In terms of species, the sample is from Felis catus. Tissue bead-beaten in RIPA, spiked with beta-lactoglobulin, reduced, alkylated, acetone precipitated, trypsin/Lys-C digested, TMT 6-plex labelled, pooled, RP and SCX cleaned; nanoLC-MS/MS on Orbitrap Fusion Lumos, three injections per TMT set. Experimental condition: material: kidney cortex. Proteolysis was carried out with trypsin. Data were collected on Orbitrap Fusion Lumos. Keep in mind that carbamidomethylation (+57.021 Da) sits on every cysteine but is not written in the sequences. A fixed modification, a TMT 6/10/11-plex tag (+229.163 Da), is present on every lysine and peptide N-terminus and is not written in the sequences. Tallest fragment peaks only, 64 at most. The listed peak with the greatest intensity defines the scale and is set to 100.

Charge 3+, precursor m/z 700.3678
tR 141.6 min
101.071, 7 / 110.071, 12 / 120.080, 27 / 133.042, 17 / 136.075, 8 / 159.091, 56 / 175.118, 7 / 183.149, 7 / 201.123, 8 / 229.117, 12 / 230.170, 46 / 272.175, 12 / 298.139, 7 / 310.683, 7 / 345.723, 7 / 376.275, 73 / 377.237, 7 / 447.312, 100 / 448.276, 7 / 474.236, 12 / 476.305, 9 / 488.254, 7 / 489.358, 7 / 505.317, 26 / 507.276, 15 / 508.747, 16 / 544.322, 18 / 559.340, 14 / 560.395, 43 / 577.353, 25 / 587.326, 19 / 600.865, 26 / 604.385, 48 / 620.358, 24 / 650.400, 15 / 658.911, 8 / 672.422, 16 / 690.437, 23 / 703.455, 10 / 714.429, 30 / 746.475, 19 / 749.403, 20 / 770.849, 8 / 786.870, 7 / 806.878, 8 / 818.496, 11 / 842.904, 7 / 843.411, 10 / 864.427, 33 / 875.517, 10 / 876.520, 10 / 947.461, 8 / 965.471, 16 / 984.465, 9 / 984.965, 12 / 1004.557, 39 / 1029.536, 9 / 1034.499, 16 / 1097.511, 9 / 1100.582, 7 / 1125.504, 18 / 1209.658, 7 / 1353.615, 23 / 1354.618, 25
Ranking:
1) NYLEDTCVEWLAK - very high
Modified residues: only the fixed ones
Theoretical neutral mass: 2098.0811 Da
Bond coverage: 11 of 12
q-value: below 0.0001
Measured neutral mass: 2098.082 Da
Stretches of unproven order: N1-Y2
Fragment matches:
imm. C(cam)	133.042
imm. Y	136.075
imm. W	159.091
intact tag	230.170
y1	376.275
y2	447.312
b2	507.276
y3	560.395
b3	620.358
y4	746.475
b4	749.403
b5	864.427
y5	875.517
y5 M+1	876.520
b6-H2O	947.461
b6	965.471
a7	1097.511
b7	1125.504
b9	1353.615
b9 M+1	1354.618